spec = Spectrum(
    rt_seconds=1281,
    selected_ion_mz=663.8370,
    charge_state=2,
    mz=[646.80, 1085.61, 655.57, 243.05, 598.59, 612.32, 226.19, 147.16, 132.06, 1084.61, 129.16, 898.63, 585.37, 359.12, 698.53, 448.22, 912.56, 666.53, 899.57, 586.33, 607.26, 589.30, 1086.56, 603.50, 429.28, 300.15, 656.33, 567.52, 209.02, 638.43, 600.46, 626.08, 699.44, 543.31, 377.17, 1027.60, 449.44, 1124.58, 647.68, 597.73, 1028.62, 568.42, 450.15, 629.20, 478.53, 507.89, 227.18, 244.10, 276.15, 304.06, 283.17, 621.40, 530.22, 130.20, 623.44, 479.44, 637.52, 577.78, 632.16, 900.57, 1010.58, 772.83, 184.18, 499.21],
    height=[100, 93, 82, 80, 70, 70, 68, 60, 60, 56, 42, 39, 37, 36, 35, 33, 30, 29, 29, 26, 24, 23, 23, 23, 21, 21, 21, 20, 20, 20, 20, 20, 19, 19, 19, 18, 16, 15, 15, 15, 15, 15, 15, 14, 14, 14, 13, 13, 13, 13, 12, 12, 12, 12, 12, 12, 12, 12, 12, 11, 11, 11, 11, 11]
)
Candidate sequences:
1) NQGESLIHATEK (prob. 99%)
Chemical formula: C55H91N17O21; Calculated monoisotopic mass: 1325.6575 Da; Mass error: +1.4 ppm; Share of listed intensity explained: 38%; Backbone bonds with an ion: 9 of 11; Protein match: Chaperone protein DnaK (dnaK, A9W6R7); Position in protein: 532-543; Measured neutral mass: 1325.659 Da
Peaks accounted for: 243.05 [b2], 226.19 [b2-NH3], 147.16 [y1], 1084.61 [y10], 129.16 [y1-H2O], 898.63 [y8], 585.37 [y5], 698.53 [y6], 448.22 [y4], 899.57 [y8 iso1], 429.28 [b4], 300.15 [b3], 699.44 [y6 iso1], 377.17 [y3], 1027.60 [y9], 1028.62 [y9 iso1], 450.15 [y8++], 629.20 [b6], 276.15 [y2], 283.17 [b3-NH3], 1010.58 [y9-NH3], 499.21 [b5-NH3]

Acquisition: This sample is of Methylorubrum extorquens PA1 origin. Experimental condition: strain: PA1; material: bacterial cells. Digestion of the proteins employed trypsin. Acquired on Orbitrap Fusion with HCD. Fragment tolerance: 0.5 m/z.